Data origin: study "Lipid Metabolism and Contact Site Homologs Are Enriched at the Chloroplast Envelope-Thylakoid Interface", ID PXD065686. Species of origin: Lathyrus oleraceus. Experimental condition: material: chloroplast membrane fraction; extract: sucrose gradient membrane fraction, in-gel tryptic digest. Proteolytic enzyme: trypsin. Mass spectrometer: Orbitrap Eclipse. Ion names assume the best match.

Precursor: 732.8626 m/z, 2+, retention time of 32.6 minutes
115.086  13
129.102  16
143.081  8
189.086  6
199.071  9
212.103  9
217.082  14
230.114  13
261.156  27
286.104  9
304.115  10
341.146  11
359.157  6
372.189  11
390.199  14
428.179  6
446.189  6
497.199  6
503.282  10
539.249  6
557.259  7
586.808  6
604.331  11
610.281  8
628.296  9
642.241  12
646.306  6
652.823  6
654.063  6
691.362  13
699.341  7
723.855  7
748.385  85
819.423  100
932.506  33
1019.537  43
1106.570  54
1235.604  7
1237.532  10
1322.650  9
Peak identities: 261.156 -> y2 +NK; 390.199 -> y3 +E; 503.282 -> y4 +L; 604.331 -> y5 +T; 691.362 -> y6 +S; 748.385 -> y7 +G; 819.423 -> y8 +A; 932.506 -> y9 +L; 1019.537 -> y10 +S; 1106.570 -> y11 +S; 1235.604 -> y12 +E; 1322.650 -> y13 +S; 143.081 -> b2 +AA; 230.114 -> b3 +S; 359.157 -> b4 +E; 446.189 -> b5 +S; 646.306 -> b7 +SL; 129.102 -> y1-H2O; 372.189 -> y3-H2O; 652.823 -> y13-H2O²⁺; 212.103 -> b3-H2O; 341.146 -> b4-H2O; 428.179 -> b5-H2O; 628.296 -> b7-H2O; 115.086 -> a2; 723.855 -> precursor-H2O²⁺; 189.086 -> int(ST); 199.071 -> int(SE-H2O); 217.082 -> int(SE); 286.104 -> int(SES-H2O); 304.115 -> int(SES)
Interpretation: AASESSLAGSTLENK
Conf.: 99%
PTMs: none | Error: +0.2 ppm | Explained intensity: 90% | Bond coverage: 12 of 14 | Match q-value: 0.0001 | Source protein: Peroxisomal nicotinamide adenine dinucleotide carrier (KIW84_063108, A0A9D4W6T9) | Protein positions: 177-191 | Species: Pisum sativum | Order not fixed by the main ion series: N14-K15